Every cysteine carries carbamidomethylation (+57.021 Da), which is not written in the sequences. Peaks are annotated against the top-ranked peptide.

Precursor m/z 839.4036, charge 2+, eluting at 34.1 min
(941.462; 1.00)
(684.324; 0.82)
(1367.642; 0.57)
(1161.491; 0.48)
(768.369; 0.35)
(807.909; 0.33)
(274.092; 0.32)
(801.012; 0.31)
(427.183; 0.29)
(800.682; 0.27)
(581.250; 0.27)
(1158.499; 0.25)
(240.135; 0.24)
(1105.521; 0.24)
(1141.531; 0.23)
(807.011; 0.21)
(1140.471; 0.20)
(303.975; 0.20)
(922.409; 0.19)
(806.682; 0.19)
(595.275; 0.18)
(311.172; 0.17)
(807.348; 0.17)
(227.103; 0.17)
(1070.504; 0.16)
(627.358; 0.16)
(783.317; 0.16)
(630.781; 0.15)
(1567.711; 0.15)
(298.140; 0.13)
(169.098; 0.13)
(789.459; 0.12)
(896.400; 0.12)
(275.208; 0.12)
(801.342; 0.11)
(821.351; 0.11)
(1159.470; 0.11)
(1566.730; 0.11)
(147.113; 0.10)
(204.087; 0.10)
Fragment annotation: 240.135 is b(3), 298.140 is int(APE), 311.172 is b(4), 427.183 is int(PEAE), 595.275 is int(PAPEAE), 627.358 is y(7), 684.324 is y(14)++, 768.369 is y(16)++, 941.462 is y(10), 1070.504 is y(11), 1367.642 is y(14)
Interpretation: AAPAPEAEPGCPVAAGGR (prob. 0.90)
Formula: C70H112N22O24S | Precursor error: -0.8 ppm | Matched intensity: 42% | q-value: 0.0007 | From protein: Cytoplasmic 60S subunit biogenesis factor ZNF622 (ZNF622, F1N194) | Position in protein: 180-197 | Species: Bos taurus | Neutral mass: 1676.793 Da

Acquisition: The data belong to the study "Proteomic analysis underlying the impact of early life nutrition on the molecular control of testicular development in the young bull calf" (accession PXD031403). Sampled organism(s): Bos taurus. Sample details: material: testes parenchyma. Cleavage enzyme: trypsin. The mass spectrometer used was Q Exactive, with HCD as the fragmentation method.